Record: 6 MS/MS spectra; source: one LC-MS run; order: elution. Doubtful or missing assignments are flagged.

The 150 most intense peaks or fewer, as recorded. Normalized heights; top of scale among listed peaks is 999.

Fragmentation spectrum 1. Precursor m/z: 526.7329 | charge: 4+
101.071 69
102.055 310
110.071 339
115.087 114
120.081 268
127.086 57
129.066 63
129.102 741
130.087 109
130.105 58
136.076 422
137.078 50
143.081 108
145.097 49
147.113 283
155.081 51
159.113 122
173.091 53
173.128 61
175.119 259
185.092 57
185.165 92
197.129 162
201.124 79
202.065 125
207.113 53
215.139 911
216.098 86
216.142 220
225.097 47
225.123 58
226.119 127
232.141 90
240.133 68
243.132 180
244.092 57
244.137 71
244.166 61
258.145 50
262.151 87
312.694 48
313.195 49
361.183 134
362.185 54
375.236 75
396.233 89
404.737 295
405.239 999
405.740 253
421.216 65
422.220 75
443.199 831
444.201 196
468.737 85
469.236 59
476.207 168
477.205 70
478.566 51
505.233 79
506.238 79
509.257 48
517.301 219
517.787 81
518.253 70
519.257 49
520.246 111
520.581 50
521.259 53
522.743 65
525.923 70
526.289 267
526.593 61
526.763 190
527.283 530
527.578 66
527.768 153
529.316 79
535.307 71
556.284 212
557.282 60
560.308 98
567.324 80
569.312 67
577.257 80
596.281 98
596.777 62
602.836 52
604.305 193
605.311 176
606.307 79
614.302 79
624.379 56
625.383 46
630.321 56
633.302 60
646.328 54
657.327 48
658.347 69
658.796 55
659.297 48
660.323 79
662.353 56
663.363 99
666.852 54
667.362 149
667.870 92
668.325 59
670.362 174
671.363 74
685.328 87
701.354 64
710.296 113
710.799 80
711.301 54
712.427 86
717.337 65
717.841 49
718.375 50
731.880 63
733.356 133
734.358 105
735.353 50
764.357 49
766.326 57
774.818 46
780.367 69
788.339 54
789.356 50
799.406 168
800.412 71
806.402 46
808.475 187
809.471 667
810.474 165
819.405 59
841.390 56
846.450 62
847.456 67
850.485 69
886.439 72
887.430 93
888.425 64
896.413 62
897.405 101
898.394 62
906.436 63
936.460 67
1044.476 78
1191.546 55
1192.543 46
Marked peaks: 175.119 (y1) | 262.151 (y2) | 375.236 (y3) | 569.312 (y5) | 670.362 (y6) | 799.406 (y7) | 936.460 (y8) | 468.737 (y8^2+) | 520.246 (y9^2+) | 577.257 (y10^2+) | 658.796 (y11^2+) | 710.296 (y12^2+) | 774.818 (y13^2+) | 443.199 (b5) | 556.284 (b6) | 685.328 (b7) | 788.339 (b8) | 476.207 (b9^2+) | 657.327 (a7) | 102.055 (immonium E) | 110.071 (immonium H) | 136.076 (immonium Y) | 137.078 (immonium Y 13C) | 444.201 (b5 13C) | 469.236 (y8^2+ 13C) | 557.282 (b6 13C) | 659.297 (y11^2+ 13C) | 671.363 (y6 13C) | 710.799 (y12^2+ 13C) | 711.301 (y12^2+ 13C2) | 800.412 (y7 13C)
Best candidate: RGGGDIECYNCHETGHISR
Posterior probability: 99%
Next best: none

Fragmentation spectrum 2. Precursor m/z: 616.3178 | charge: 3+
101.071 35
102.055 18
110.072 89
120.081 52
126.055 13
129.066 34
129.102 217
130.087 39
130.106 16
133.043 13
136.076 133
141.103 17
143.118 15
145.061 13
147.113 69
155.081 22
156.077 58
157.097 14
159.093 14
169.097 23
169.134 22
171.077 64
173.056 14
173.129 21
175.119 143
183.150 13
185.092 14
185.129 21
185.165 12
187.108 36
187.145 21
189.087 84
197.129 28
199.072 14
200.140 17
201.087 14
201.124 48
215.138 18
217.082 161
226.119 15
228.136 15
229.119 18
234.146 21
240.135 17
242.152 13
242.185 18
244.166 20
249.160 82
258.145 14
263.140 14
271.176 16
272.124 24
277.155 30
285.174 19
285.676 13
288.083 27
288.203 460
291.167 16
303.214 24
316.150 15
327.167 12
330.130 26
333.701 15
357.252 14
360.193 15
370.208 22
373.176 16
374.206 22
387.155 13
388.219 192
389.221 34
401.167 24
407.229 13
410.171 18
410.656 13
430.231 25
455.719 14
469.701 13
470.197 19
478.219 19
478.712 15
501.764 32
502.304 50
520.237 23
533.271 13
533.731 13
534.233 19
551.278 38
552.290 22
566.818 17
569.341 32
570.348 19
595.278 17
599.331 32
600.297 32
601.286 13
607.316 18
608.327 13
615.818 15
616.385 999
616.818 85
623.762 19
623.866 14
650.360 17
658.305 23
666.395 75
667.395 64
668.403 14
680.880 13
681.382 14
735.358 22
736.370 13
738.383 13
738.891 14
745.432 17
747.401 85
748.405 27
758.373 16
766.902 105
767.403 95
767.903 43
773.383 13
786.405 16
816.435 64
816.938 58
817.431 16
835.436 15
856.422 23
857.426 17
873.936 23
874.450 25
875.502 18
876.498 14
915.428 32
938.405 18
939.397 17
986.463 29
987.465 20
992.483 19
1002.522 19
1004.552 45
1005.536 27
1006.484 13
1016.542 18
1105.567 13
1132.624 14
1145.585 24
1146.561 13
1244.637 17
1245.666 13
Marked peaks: 175.119 (y1) | 288.203 (y2) | 569.341 (y5) | 285.174 (y5^2+) | 666.395 (y6) | 333.701 (y6^2+) | 277.155 (b2) | 938.405 (b7) | 469.701 (b7^2+) | 533.731 (b8^2+) | 271.176 (y2-NH3) | 228.136 (y4-NH3^2+) | 249.160 (a2) | 101.071 (immonium Q) | 102.055 (immonium E) | 110.072 (immonium H) | 136.076 (immonium Y) | 285.676 (y5^2+ 13C) | 534.233 (b8^2+ 13C) | 570.348 (y5 13C) | 667.395 (y6 13C) | 668.403 (y6 13C2)
Best candidate: YLEHEEHQLPPPSIR as its M+2 isotope
Posterior probability: 98%
Next best: none

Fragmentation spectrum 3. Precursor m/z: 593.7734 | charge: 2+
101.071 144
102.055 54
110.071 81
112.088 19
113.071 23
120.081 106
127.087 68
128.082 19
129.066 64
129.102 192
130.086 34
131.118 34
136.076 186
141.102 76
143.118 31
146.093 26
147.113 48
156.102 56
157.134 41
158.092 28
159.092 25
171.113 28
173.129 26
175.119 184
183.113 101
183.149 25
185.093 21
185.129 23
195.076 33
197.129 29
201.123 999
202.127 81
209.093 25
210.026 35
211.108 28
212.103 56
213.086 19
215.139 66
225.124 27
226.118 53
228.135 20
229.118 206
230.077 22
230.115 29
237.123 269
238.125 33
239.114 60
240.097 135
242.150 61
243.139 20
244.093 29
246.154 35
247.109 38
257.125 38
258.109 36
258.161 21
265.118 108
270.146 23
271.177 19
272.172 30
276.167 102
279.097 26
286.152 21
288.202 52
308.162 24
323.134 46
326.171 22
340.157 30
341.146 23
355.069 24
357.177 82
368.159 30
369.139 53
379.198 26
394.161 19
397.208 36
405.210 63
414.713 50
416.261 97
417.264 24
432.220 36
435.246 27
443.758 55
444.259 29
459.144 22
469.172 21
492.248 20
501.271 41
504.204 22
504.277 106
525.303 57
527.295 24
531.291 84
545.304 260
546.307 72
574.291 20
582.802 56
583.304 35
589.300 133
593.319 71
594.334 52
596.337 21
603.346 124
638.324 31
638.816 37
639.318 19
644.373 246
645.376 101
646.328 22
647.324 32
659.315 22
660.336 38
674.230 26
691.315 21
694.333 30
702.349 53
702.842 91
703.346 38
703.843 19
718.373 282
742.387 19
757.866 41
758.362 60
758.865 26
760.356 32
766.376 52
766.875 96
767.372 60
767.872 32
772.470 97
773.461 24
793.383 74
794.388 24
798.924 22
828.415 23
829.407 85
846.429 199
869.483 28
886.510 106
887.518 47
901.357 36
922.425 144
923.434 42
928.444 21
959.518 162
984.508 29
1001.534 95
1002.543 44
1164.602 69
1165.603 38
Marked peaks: 175.119 (y1) | 246.154 (y2) | 432.220 (y4) | 531.291 (y5) | 793.383 (y7) | 922.425 (y8) | 265.118 (b2) | 394.161 (b3) | 158.092 (y1-NH3) | 247.109 (b2-H2O) | 237.123 (a2) | 102.055 (immonium E) | 112.088 (immonium R-NH3) | 120.081 (immonium F) | 136.076 (immonium Y) | 238.125 (a2 13C) | 794.388 (y7 13C) | 923.434 (y8 13C)
Best candidate: TYEFDVGEAR
Posterior probability: 85%
Next best: none

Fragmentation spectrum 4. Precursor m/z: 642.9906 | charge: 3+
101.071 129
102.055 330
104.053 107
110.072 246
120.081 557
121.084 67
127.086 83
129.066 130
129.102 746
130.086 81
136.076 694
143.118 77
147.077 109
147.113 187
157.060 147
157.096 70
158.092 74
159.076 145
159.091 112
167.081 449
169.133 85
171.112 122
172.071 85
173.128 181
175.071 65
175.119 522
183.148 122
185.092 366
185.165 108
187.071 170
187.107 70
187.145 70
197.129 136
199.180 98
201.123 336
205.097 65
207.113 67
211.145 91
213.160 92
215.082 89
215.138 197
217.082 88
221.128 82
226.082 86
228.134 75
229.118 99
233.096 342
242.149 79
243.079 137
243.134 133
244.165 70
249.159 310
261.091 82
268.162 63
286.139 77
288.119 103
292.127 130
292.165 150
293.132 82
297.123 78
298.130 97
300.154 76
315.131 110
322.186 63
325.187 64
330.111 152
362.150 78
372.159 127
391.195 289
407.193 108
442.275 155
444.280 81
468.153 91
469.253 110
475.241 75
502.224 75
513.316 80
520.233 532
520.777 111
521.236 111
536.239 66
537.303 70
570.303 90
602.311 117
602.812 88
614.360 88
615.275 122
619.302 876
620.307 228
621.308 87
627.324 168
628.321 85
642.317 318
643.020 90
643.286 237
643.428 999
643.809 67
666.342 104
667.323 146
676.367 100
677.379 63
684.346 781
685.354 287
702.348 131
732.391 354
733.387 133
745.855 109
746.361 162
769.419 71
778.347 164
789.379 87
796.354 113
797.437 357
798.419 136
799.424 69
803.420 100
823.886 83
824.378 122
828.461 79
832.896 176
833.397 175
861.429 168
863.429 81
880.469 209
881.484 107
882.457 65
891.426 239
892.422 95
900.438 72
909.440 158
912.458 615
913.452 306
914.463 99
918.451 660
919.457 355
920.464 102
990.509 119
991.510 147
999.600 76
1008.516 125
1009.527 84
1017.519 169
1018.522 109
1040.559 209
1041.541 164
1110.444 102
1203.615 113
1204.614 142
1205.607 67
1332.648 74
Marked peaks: 175.119 (y1) | 391.195 (y3) | 520.233 (y4) | 619.302 (y5) | 732.391 (y6) | 861.429 (y7) | 918.451 (y8) | 1017.519 (y9) | 243.134 (b2) | 796.354 (b6) | 909.440 (b7) | 1008.516 (b8) | 158.092 (y1-NH3) | 502.224 (y4-H2O) | 900.438 (y8-H2O) | 372.159 (b3-H2O) | 615.275 (b5-H2O) | 778.347 (b6-H2O) | 891.426 (b7-H2O) | 102.055 (a1) | 215.138 (a2) | 286.139 (internal VGE) | 300.154 (internal GEI) | 407.193 (internal KDY) | 104.053 (immonium M) | 136.076 (immonium Y) | 521.236 (y4 13C) | 620.307 (y5 13C) | 621.308 (y5 13C2) | 892.422 (b7-H2O 13C) | 919.457 (y8 13C) | 920.464 (y8 13C2) | 1009.527 (b8 13C) | 1018.522 (y9 13C)
Best candidate: ELM[Oxidation]KDYLVGEIVESER as its M+1 isotope
Posterior probability: 99%
Next best: none

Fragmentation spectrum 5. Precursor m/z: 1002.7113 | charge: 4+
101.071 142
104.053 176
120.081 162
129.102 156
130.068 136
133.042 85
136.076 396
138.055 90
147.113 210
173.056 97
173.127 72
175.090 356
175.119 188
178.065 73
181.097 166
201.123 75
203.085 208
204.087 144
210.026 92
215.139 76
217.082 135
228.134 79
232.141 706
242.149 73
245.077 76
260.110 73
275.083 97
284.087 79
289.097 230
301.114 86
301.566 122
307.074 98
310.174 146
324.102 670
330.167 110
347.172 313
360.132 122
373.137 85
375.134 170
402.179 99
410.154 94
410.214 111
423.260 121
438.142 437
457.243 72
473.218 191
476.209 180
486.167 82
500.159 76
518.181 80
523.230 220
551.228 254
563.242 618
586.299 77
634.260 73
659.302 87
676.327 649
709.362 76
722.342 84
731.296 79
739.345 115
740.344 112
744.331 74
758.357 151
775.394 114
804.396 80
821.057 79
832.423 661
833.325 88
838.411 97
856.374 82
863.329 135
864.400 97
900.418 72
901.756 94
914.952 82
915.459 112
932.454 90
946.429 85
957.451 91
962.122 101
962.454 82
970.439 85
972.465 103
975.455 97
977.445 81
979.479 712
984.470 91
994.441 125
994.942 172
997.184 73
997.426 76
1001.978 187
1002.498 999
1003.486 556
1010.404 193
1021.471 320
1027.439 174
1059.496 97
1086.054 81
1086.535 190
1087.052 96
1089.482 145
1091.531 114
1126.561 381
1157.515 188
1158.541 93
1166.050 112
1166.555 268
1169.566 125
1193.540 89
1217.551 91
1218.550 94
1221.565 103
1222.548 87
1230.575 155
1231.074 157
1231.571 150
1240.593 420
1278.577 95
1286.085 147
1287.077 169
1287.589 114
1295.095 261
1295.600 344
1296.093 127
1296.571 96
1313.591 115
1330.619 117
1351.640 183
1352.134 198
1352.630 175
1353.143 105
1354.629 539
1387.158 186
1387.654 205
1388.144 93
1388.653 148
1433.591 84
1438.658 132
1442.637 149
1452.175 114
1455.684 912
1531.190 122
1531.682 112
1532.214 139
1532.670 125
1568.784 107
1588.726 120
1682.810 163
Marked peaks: 147.113 (y1) | 310.174 (y2) | 423.260 (y3) | 709.362 (y6) | 838.411 (y7) | 975.455 (y8) | 1089.482 (y9) | 1217.551 (y10) | 1330.619 (y11) | 914.952 (y15^2+) | 972.465 (y16^2+) | 1086.054 (y19^2+) | 1166.050 (y20^2+) | 1230.575 (y21^2+) | 1295.095 (y22^2+) | 1351.640 (y23^2+) | 1387.158 (y24^2+) | 1531.190 (y26^2+) | 203.085 (b2) | 260.110 (b3) | 375.134 (b4) | 833.325 (b8) | 946.429 (b9) | 129.102 (y1-H2O) | 957.451 (y8-H2O) | 1313.591 (y11-NH3) | 1682.810 (y14-H2O) | 1221.565 (y21-H2O^2+) | 1286.085 (y22-H2O^2+) | 486.167 (b5-H2O) | 175.090 (a2) | 228.134 (internal GGL) | 275.083 (internal C[Carbamidomethyl]GG) | 301.114 (internal ENG) | 330.167 (internal SEI) | 360.132 (internal C[Carbamidomethyl]QA) | 373.137 (internal AGDE) | 402.179 (internal IC[Carbamidomethyl]Q) | 473.218 (internal IC[Carbamidomethyl]QA) | 101.071 (immonium Q) | 104.053 (immonium M) | 133.042 (immonium C(cam)) | 136.076 (immonium Y) | 915.459 (y15^2+ 13C) | 1166.555 (y20^2+ 13C) | 1218.550 (y10 13C) | 1231.074 (y21^2+ 13C) | 1231.571 (y21^2+ 13C2) | 1295.600 (y22^2+ 13C) | 1296.093 (y22^2+ 13C2) | 1352.134 (y23^2+ 13C) | 1352.630 (y23^2+ 13C2) | 1353.143 (y23^2+ 13C3) | 1387.654 (y24^2+ 13C) | 1388.144 (y24^2+ 13C2) | 1388.653 (y24^2+ 13C3) | 1531.682 (y26^2+ 13C)
Best candidate: MAGDESEIIC[Carbamidomethyl]QAIEEC[Carbamidomethyl]GGLDKIEQLQNHENGDIYK as its M+1 isotope
Posterior probability: 98%
Next best: none

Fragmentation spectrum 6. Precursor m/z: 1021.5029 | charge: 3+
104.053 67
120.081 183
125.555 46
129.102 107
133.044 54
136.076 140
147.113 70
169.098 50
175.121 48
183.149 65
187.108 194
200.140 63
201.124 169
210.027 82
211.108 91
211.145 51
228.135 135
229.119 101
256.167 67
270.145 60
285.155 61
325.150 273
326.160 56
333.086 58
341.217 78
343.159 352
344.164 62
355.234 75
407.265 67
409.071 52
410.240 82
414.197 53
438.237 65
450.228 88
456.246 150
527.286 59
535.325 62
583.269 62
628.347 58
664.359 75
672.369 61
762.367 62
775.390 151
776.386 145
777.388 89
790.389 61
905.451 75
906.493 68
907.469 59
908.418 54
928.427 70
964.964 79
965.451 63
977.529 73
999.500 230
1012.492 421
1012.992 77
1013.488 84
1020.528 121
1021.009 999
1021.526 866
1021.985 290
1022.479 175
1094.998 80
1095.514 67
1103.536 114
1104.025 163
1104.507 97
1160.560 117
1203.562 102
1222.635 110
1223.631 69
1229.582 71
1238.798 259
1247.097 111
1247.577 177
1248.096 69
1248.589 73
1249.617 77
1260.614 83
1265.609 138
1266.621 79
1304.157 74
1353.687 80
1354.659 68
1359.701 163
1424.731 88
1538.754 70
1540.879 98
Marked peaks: 147.113 (y1) | 407.265 (y3) | 535.325 (y4) | 664.359 (y5) | 906.493 (y7) | 977.529 (y8) | 1222.635 (y11) | 1353.687 (y12) | 1424.731 (y13) | 1103.536 (y19^2+) | 1203.562 (y21^2+) | 1247.097 (y22^2+) | 229.119 (b2) | 343.159 (b3) | 456.246 (b4) | 129.102 (y1-H2O) | 1094.998 (y19-NH3^2+) | 211.108 (b2-H2O) | 325.150 (b3-H2O) | 438.237 (b4-H2O) | 201.124 (a2) | 341.217 (internal NLL) | 104.053 (immonium M) | 120.081 (immonium F) | 136.076 (immonium Y) | 344.164 (b3 13C) | 1223.631 (y11 13C)
Best candidate: EVNLLSSIYDNFNQAMSSAANKEQFLK as its M+1 isotope
Posterior probability: 35%
Next best: EVNLLSSIYDN[Deamidated]FNQAMSSAANKEQFLK, 30%; EVNLLSSIYDNFN[Deamidated]QAMSSAANKEQFLK, 25%; EVNLLSSIYDNFNQ[Deamidated]AMSSAANKEQFLK, 5%
The extra dalton could be deamidation or an isotope peak.

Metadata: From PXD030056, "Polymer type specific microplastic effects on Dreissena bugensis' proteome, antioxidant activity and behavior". The sample was taken from Dreissena rostriformis bugensis. The sample: material: digestive gland. Protease used: trypsin. Mass spectrometer: Q Exactive HF-X.